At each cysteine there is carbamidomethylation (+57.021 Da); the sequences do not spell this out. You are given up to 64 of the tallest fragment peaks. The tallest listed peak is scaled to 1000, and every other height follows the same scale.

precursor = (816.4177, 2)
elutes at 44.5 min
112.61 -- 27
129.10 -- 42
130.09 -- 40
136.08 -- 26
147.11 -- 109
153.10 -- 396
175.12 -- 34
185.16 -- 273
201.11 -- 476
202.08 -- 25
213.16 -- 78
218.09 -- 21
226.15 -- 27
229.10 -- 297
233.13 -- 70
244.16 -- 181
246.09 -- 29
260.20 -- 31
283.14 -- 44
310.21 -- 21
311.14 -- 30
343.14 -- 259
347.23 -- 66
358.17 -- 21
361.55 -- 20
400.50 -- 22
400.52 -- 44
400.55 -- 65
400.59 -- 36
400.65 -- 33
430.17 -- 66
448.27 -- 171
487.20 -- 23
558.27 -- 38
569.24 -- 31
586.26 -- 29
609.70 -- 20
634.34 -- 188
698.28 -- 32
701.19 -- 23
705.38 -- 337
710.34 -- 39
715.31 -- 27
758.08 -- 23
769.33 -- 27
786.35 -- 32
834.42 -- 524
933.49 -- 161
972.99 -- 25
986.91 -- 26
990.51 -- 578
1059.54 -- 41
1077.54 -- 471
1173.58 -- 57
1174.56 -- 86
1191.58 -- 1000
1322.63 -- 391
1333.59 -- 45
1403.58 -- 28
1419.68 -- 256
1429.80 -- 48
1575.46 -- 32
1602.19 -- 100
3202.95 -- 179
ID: VLPMNSGVEAGETSIK
P(correct): 99%
Modifications: none | Elemental formula: C69H118N18O25S | Precursor error: -1.7 ppm | Explained intensity: 78% | Observed mass: 1630.821 Da | Order not fixed by the main ion series: V1-L2, G11-E12
Fragment ions: 129.10 (y1-H2O); 130.09 (y1-NH3); 147.11 (y1); 185.16 (a2); 201.11 (int(PM-CO)); 202.08 (int(NS)); 213.16 (b2); 218.09 (int(MN-CO)); 229.10 (int(PM)); 246.09 (int(MN)); 260.20 (y2); 310.21 (b3); 343.14 (int(PMN)); 347.23 (y3); 358.17 (int(NSGV)); 430.17 (int(PMNS)); 448.27 (y4); 487.20 (int(PMNSG)); 586.26 (int(PMNSGV)); 634.34 (y6); 705.38 (y7); 710.34 (y14++); 834.42 (y8); 933.49 (y9); 990.51 (y10); 1059.54 (y11-H2O); 1077.54 (y11); 1173.58 (y12-H2O); 1174.56 (y12-NH3); 1191.58 (y12); 1322.63 (y13); 1419.68 (y14)

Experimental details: Material from Schistosoma mansoni was analysed. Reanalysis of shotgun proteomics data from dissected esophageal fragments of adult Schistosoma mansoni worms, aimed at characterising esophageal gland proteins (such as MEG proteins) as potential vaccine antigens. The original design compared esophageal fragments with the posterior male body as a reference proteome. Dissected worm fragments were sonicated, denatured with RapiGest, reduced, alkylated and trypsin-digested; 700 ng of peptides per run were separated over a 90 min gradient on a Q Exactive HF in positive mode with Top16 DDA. enzyme=trypsin. Acquisition was done on Q Exactive HF.